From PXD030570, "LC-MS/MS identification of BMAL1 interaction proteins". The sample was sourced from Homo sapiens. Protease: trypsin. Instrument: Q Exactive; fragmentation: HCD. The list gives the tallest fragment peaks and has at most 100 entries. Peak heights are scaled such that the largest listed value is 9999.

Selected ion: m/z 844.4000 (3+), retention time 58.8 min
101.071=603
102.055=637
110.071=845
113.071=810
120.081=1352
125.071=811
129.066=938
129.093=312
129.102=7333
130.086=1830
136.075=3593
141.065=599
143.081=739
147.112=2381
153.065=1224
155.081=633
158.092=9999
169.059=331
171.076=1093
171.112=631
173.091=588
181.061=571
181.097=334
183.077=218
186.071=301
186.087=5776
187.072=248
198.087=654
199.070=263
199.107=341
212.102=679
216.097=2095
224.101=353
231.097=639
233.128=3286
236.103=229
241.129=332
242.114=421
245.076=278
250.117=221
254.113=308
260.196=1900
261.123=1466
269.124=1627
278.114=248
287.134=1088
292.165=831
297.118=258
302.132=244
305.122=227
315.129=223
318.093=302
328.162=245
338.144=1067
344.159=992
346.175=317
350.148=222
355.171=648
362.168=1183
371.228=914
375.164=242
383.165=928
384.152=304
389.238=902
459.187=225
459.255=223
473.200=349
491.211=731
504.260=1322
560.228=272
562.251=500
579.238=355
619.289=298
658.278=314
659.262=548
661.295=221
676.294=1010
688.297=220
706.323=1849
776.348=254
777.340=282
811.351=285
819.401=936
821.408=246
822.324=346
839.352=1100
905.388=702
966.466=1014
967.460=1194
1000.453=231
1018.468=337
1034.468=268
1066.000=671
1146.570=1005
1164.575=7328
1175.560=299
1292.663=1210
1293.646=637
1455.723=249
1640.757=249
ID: [Carbamidomethyl]-GATNPYTEANYKPTFLSDDELK
Confidence: leaning
Also possible: none
Measured neutral mass: 2530.178 Da
Interpreted peaks:
147.112	y1
260.196	y2
389.238	y3
504.260	y4
619.289	y5
706.323	y6
819.401	y7
966.466	y8
1164.575	y10
1292.663	y11
1455.723	y12
1066.000	y18^2+
186.087	b2
287.134	b3
661.295	b6
129.102	y1-H2O
130.086	y1-NH3
371.228	y3-H2O
1146.570	y10-H2O
269.124	b3-H2O
383.165	b4-H2O
384.152	b4-NH3
158.092	a2
155.081	int AT-H2O
171.112	int PT-CO
173.091	int AT
181.097	int PT-H2O
198.087	int TN-H2O
199.107	int PT
212.102	int NP
216.097	int TN
231.097	int TE
233.128	int PY-CO
245.076	int DE
250.117	int NY-CO
261.123	int PY
278.114	int NY
292.165	int YK
297.118	int EAN-H2O
302.132	int TEA
315.129	int EAN
318.093	int SDD
328.162	int PTF-H2O
344.159	int PYT-H2O
346.175	int PTF
362.168	int PYT
375.164	int NPY
459.255	int PTFL
491.211	int PYTE
562.251	int PYTEA
676.294	int PYTEAN
102.055	Imm-E
120.081	Imm-F
136.075	Imm-Y